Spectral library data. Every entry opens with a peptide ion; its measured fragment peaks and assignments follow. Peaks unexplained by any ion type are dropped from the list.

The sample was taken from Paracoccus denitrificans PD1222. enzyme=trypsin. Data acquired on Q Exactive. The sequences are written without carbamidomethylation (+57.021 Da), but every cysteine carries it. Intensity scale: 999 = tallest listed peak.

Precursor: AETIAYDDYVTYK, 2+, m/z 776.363
[201.087 999] <b2>
[302.135 799] <b3>
[1137.511 798] <y9>
[187.144 761] <int TI-CO>
[284.124 737] <b3-H2O>
[411.224 557] <y3>
[1066.472 529] <y8>
[173.092 496] <a2>
[215.139 324] <int TI>
[397.209 293] <b4-H2O>
[903.411 265] <y7>
[136.076 184] <Imm-Y>
[310.176 183] <y2>
[510.294 182] <y4>
[673.355 179] <y5>
[147.113 156] <y1>
[394.125 146] <int YDD>
[1250.604 137] <y10>
[286.176 129] <int TIA>
[788.381 126] <y6>
[465.163 107] <int AYDD>
[129.103 104] <y1-H2O>
[197.129 96] <int TI-H2O>
[468.246 95] <b5-H2O>
[1351.636 86] <y11>
[279.098 82] <int YD>
[185.128 80] <int IA>
[213.087 79] <int ET-H2O>
[268.166 75] <int TIA-H2O>
[557.189 69] <int YDDY>
[387.227 63] <a4>
[493.192 45] <int DDYV>
[130.086 43] <y1-NH3>
[415.218 38] <b4>
[157.134 38] <int IA-CO>
[231.098 33] <int ET>
[486.258 30] <b5>
[378.167 29] <int DYV>
[235.108 29] <int AY>
[251.102 28] <int YD-CO>
[479.213 26] <int DYVT>
[201.123 24] <int VT>
Confidence: 99%

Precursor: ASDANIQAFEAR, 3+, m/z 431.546
[593.305 999] <y5>
[246.156 683] <y2>
[120.081 577] <Imm-F>
[175.119 504] <y1>
[522.268 446] <y4>
[459.184 347] <b5>
[101.072 331] <Imm-Q>
[704.336 303] <y6-NH3>
[159.076 290] <b2>
[375.198 288] <y3>
[721.362 276] <y6>
[131.082 246] <a2>
[274.104 225] <b3>
[301.115 184] <int DAN>
[201.087 182] <int EA>
[173.092 173] <int EA-CO>
[158.093 159] <y1-NH3>
[256.093 156] <b3-H2O>
[186.088 131] <int AN>
[572.267 130] <b6>
[187.072 128] <int DA>
[229.130 128] <y2-NH3>
[345.140 115] <b4>
[442.158 114] <b5-NH3>
[102.056 109] <Imm-E>
[191.119 90] <int AF-CO>
[388.148 85] <int SDAN>
[203.067 82] <int SD>
[441.174 82] <b5-H2O>
[348.157 76] <int AFE>
[141.066 76] <b2-H2O>
[200.140 74] <int NI-CO>
[219.113 74] <int AF>
[352.180 61] <y6-H2O²⁺>
[228.134 60] <int NI>
[261.638 58] <y4²⁺>
[183.077 57] <int EA-H2O>
[242.150 54] <int IQ>
[555.245 52] <b6-NH3>
[277.118 51] <int FE>
[834.445 50] <y7>
[357.188 46] <y3-H2O>
[249.124 43] <int FE-CO>
[112.087 39] <Imm-R-NH3>
Confidence: 99%

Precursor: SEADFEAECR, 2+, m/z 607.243
[175.119 999] <y1>
[217.082 862] <b2>
[189.087 645] <a2>
[811.339 492] <y6>
[535.230 395] <y4>
[997.393 177] <y8>
[926.362 150] <y7>
[335.149 125] <y2>
[120.081 125] <Imm-F>
[361.117 117] <int AEC>
[158.092 111] <y1-NH3>
Confidence: 99%